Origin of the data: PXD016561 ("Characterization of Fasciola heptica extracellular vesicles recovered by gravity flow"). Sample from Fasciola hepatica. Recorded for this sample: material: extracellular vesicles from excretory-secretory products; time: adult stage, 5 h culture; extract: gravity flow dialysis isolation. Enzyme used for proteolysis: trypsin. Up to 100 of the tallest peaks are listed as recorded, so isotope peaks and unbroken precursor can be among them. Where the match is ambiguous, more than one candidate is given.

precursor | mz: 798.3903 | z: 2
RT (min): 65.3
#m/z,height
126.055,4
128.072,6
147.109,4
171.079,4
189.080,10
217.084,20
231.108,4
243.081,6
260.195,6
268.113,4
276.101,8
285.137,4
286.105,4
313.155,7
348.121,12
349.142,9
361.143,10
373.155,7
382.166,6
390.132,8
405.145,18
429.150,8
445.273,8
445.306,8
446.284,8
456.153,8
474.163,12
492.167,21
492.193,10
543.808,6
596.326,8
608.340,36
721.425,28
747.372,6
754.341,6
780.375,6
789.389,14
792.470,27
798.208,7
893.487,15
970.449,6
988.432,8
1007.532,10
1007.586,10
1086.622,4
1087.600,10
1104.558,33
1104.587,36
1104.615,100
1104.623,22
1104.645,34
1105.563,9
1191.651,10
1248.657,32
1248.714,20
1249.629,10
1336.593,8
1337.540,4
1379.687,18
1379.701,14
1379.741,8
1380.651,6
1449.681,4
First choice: SEMGSPNTALYGQIK - 99%
PTMs: none; Calculated monoisotopic mass: 1594.7661 Da; Intensity explained: 53%; Cleavages seen: 11 of 14; Protein: Uncharacterized protein (D915_004302, A0A4E0RF41); Protein's organism: Fasciola hepatica
Assignments:
b2	217.084
y2	260.195
int(MGS)	276.101
b3	348.121
int(MGSP)	373.155
b4	405.145
y4	445.273
b5-H2O	474.163
b5	492.167
y10-H2O++	543.808
y11++	596.326
y5	608.340
y6	721.425
prec-H2O++	789.389
y7	792.470
b10-H2O	970.449
b10	988.432
y9	1007.532
y10-NH3	1087.600
y10	1104.615
y11	1191.651
y12	1248.657
b13	1336.593
y13	1379.701
b14	1449.681